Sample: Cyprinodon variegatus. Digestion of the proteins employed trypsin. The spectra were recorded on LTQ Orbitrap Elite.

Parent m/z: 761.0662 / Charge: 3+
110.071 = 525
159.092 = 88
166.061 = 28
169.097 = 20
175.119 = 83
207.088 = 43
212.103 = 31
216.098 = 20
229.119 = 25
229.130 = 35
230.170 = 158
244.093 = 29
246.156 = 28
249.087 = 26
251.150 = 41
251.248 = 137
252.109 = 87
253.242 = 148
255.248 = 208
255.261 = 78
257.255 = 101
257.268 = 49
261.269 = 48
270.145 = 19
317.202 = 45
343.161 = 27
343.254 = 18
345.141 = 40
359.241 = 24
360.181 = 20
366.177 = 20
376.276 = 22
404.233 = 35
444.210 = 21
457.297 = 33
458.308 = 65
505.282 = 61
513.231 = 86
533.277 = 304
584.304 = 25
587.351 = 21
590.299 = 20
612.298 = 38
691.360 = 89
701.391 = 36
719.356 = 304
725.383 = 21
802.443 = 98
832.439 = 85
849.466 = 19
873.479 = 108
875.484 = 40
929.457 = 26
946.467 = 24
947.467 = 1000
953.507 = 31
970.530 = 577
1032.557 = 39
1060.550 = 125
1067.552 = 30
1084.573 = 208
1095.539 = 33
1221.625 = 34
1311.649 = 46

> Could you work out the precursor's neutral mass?
The expression (m/z − 1.00728) × 3 evaluates to 2280.177 Da.

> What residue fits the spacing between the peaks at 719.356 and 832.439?
A residue mass of 113.084, that of leucine or isoleucine (L/I), matches the observed gap of 113.083.

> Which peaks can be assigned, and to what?
110.07  immonium H
159.09  immonium W
169.10  internal PA
175.12  y1
212.10  internal NP
216.10  internal TN
229.12  internal LD
229.13  y2-NH3
230.17  tag ion
244.09  internal NE
246.16  y2
251.15  internal IH
252.11  internal HN
270.15  internal PAT
317.20  b1
343.16  internal NEV
345.14  internal TNE
359.24  y3
366.18  internal DIH
404.23  b2
444.21  internal TNEV
458.31  y4
505.28  a3
513.23  internal PATNE
533.28  b3
587.35  y5
590.30  b8-H2O 2+
612.30  internal PATNEV
691.36  a4
701.39  y6
719.36  b4
725.38  y13 2+
802.44  y7
832.44  b5
873.48  y8
929.46  b6-H2O
947.47  b6
953.51  y9-NH3
970.53  y9
1032.56  a7
1060.55  b7
1067.55  y10-NH3
1084.57  y10
1221.63  y11
1311.65  b9

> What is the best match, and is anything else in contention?
(tmt)-SSEWLDIHNPATNEVIAR (0.99)

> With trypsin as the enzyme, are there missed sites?
None were missed.

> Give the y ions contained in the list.
y1, y2, y3, y4, y5, y6, y7, y8, y9, y10, y11 and y13.